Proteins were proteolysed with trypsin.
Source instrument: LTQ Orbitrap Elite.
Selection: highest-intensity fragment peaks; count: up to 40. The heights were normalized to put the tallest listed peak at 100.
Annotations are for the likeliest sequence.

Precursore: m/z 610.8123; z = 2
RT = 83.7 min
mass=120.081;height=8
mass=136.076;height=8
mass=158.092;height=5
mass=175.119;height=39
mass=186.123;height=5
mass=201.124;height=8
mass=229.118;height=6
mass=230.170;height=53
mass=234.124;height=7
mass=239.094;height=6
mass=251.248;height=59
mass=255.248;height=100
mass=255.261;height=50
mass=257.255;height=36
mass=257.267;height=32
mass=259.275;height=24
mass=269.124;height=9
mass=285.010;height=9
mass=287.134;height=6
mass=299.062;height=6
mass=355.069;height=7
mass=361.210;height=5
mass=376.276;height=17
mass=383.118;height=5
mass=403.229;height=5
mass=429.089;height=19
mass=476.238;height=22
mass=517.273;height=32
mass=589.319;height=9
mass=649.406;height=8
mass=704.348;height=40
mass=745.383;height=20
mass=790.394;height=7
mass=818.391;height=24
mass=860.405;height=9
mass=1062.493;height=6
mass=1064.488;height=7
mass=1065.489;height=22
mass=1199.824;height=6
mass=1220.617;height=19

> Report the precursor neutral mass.
1219.610 Da; that is (m/z − 1.00728) times 2.

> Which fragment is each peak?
{"175.12": "y1 +R", "403.23": "y3 +VE", "517.27": "y4 +N", "745.38": "y6 +ID", "860.41": "y7 +D", "361.21": "b1 +(+229.16)-M", "476.24": "b2 +D", "589.32": "b3 +I", "704.35": "b4 +D", "818.39": "b5 +N", "158.09": "y1-NH3", "287.13": "y2-NH3", "790.39": "a5", "1220.62": "p", "230.17": "tag ion"}

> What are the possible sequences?
(+229.16)-MDIDNVER
Probability correct: 99%

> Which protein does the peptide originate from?
P-type phospholipid transporter (A0A3Q2EDV1), residues 563 to 570 (shared; other genes: 2).

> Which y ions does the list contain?
y1, y3, y4, y6 and y7.